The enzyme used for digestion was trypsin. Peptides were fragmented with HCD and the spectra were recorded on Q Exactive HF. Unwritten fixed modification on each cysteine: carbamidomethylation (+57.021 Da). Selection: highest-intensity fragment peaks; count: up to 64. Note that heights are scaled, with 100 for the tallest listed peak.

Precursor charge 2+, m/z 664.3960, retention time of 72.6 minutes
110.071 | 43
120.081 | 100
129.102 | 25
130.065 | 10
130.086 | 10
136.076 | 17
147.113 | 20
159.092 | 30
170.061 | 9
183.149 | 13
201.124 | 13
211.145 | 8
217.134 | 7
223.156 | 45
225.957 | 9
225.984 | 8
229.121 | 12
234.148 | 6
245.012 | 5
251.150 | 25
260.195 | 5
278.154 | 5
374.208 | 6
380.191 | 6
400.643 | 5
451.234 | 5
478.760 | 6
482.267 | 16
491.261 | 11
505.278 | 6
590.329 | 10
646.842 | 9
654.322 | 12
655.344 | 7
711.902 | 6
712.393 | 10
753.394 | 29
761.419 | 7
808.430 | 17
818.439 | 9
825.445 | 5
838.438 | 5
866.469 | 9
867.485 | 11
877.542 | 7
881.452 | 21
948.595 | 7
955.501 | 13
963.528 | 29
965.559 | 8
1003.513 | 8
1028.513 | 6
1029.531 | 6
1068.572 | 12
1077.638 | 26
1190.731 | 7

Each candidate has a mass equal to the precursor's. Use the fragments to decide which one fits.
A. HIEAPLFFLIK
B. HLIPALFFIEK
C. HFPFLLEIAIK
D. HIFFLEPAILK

Answer: A

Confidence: 99%
Fragment matches:
H immonium	110.071
F immonium	120.081
y1-H2O	129.102
y1-NH3	130.086
y1	147.113
int(PL-CO)	183.149
int(PL)	211.145
a2	223.156
b2	251.150
y2	260.195
b3	380.191
b4	451.234
int(PLFF)	505.278
b7	808.430
y7	877.542
y8	948.595
b8	955.501
b9	1068.572
y9	1077.638
y10	1190.731